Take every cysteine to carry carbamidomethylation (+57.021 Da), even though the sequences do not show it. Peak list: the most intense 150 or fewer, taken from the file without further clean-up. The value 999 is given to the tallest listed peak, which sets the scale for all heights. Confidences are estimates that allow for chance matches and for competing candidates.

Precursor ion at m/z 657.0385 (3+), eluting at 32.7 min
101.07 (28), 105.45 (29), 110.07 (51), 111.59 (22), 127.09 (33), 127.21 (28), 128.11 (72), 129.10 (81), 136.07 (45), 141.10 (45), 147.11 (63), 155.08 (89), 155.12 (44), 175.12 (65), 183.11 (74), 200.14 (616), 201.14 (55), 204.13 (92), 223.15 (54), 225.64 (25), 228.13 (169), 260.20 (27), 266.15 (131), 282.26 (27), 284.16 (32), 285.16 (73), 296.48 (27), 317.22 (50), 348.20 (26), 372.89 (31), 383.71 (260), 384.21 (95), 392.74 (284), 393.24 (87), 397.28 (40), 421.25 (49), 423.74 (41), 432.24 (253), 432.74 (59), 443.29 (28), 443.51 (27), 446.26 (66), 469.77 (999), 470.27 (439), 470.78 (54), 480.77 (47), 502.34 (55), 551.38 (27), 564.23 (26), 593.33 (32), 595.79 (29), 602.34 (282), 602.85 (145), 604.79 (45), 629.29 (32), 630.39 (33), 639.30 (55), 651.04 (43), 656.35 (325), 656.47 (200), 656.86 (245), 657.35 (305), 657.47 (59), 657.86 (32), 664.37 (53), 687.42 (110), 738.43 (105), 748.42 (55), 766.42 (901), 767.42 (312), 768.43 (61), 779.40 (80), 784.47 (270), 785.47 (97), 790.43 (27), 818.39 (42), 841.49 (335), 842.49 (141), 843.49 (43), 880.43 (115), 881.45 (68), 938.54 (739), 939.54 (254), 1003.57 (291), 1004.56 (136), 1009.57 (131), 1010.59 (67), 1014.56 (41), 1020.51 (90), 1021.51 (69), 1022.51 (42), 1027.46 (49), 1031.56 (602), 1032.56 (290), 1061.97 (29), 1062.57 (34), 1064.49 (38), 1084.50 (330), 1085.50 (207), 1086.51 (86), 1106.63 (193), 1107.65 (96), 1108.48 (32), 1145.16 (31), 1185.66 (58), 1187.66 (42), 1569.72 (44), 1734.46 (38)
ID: (ac)-LQSRPAAPPAPGPGQLTLR [99%]
Mods: acetylation on the N-terminus | Calculated mass: 1968.0905 Da | Precursor error: +1.6 ppm | Bonds covered: 12 of 18 | Species: Homo sapiens | Precursor neutral mass: 1968.094 Da | Order not shown by the fragments: L1-Q2, S3-A6, L16-L18
Peak labels:
mz,ion
175.12,y1
502.34,y4
630.39,y5
687.42,y6
784.47,y7
392.74,y7^2+
841.49,y8
421.25,y8^2+
938.54,y9
469.77,y9^2+
1009.57,y10
1106.63,y11
602.34,y12^2+
284.16,b2
348.20,b6^2+
766.42,b7
383.71,b7^2+
432.24,b8^2+
480.77,b9^2+
1031.56,b10
266.15,b2-18
128.11,a1
738.43,a7
1003.57,a10
127.09,internal-PG-28
155.08,internal-PG
101.07,Imm-Q
384.21,b7^2+ iso1
393.24,y7^2+ iso1
432.74,b8^2+ iso1
470.27,y9^2+ iso1
470.78,y9^2+ iso2
602.85,y12^2+ iso1
767.42,b7 iso1
768.43,b7 iso2
785.47,y7 iso1
842.49,y8 iso1
843.49,y8 iso2
939.54,y9 iso1
1032.56,b10 iso1

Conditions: Organism: Homo sapiens. The digest was prepared with trypsin. MS2 fragmentation method: HCD.